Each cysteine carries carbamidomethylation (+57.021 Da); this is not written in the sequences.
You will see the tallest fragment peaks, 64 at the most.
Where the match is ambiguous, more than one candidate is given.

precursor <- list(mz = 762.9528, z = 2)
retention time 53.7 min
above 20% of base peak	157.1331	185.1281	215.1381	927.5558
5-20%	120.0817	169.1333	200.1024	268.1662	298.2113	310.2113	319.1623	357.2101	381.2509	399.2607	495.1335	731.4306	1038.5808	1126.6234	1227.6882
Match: AILTAQPVLTVVDGK
Estimated confidence: fairly high, 90%
Modified residues: none | Formula: C69H121N17O21 | Matched intensity: 87% | Protein match: Metal-dependent hydrolase (CCNA_00695, A0A0H3C7L1) | Position in protein: 525-539 | Organism: Caulobacter vibrioides
Assigned peaks:
m/z 927.56: y9
m/z 185.13: b2
m/z 157.13: a2
m/z 215.14: int LT
m/z 298.21: b3
m/z 731.43: y7
m/z 399.26: b4
m/z 381.25: b4-H2O
m/z 200.10: int AQ
m/z 310.21: int PVL
m/z 1227.69: y12
m/z 357.21: y7-H2O++
m/z 1038.58: y10-NH3
m/z 319.16: y3

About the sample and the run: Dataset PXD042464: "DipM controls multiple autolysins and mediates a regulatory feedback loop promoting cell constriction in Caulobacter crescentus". The origin of the sample is Caulobacter vibrioides. Sample details: strain: NA1000 derivative; material: cells; extract: anti-FLAG co-immunoprecipitation after formaldehyde crosslinking. The protease used was trypsin. Spectra from Q Exactive Plus, fragmentation method HCD.